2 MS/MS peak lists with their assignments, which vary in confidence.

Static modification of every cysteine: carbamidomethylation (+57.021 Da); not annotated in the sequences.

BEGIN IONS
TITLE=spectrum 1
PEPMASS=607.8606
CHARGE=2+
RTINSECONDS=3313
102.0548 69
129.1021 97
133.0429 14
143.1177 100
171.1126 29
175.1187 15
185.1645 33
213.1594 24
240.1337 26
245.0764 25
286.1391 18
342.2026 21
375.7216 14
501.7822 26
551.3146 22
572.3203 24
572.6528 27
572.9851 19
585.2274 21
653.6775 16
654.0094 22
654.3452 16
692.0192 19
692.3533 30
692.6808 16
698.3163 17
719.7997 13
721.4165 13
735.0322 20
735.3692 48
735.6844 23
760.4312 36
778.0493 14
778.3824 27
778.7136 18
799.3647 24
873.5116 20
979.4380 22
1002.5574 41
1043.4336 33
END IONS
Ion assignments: immonium E at 102.0548 | y1 at 175.1187 | a2 at 185.1645 | b2 at 213.1594 | b3 at 342.2026 | y8²⁺ at 501.7822 | y9²⁺ at 551.3146 | y6 at 760.4312 | y7 at 873.5116 | y8 at 1002.5574
Putative peptide: IVELSKEQIR
How sure: low
Next best: IVEISKEQIR - low
I/L variants: identical fragment masses.

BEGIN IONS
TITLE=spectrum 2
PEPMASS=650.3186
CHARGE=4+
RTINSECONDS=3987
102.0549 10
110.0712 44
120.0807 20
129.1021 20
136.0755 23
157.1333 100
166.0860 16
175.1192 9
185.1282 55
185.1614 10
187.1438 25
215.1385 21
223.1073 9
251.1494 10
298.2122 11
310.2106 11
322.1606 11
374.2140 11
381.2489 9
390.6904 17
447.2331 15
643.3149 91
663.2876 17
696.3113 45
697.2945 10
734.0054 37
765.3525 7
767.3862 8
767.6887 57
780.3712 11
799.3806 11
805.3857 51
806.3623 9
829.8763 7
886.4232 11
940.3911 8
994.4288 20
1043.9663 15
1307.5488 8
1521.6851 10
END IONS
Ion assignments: immonium H at 110.0712 | immonium Y at 136.0755 | a2 at 157.1333 | y1 at 175.1192 | b2 at 185.1282 | int. LT-CO at 187.1438 | int. LT at 215.1385 | int. LH at 251.1494 | b3 at 298.2122 | y6²⁺ at 322.1606 | y3 at 374.2140 | b4-H2O at 381.2489 | y7²⁺ at 390.6904 | y8²⁺ at 447.2331 | y6 at 643.3149 | y17³⁺ at 663.2876 | y18³⁺ at 696.3113 | y19³⁺ at 734.0054 | y13²⁺ at 765.3525 | y20³⁺ at 767.6887 | y7 at 780.3712 | y21³⁺ at 805.3857 | y17²⁺ at 994.4288 | y18²⁺ at 1043.9663
Putative peptide: AILTLVNNDDRDSYN[Deamidated]LHPGDAQR
How sure: low
Next best: AILTLVN[Deamidated]NDDRDSYNLHPGDAQR - very low; AILTLVNN[Deamidated]DDRDSYNLHPGDAQR - very low
Too few site-determining ions to place the modification firmly.

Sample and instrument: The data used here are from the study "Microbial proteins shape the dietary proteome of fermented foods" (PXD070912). Sample conditions: material: tempeh; extract: SDS lysate, S-Trap tryptic peptides. The sample was digested using trypsin. Note that the data were acquired on Orbitrap Exploris 480 with HCD fragmentation.